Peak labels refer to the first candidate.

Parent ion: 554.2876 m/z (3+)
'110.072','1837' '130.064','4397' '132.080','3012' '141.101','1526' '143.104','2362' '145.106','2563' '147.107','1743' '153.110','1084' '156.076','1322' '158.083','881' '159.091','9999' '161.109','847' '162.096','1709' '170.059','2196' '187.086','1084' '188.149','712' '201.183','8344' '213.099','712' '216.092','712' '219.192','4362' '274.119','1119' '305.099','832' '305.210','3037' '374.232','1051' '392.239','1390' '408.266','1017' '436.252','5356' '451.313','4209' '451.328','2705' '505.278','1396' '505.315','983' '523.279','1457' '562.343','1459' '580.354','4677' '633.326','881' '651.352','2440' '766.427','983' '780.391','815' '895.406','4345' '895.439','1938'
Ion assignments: [(159.091, "Imm-W"), (436.252, "b1"), (580.354, "y2"), (895.406, "b5"), (451.313, "y1"), (305.210, "tag ion"), (651.352, "b3"), (562.343, "y2-H2O"), (523.279, "b2"), (505.278, "b2-H2O"), (408.266, "a1"), (766.427, "y3"), (633.326, "b3-H2O"), (780.391, "b4"), (216.092, "SQ internal")]
Top candidate: [iTRAQ8plex]-MSQEDWEK[iTRAQ8plex] (prob. 0.99)
Modifications: an iTRAQ 8-plex tag on the N-terminus and an iTRAQ 8-plex tag on K8
Chemical formula: C58[13C]14H113N17[15N]2O23S
Bonds covered: 7 of 7
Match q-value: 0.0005
Protein match: Amylopullulanase (TEU_03480, A0A097QSL9)
Location: 551-558
Neutral mass: 1659.841 Da

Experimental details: The material is from Thermococcus eurythermalis. Experimental condition: strain: A501; material: cells; medium: Thermococcales rich medium; time: mid-exponential phase; mixed conditions: pH 4, pH 7 (control), pH 9; genome: CP008887-CP008888. The peptides come from proteins digested with trypsin. Acquisition instrument: TripleTOF 5600.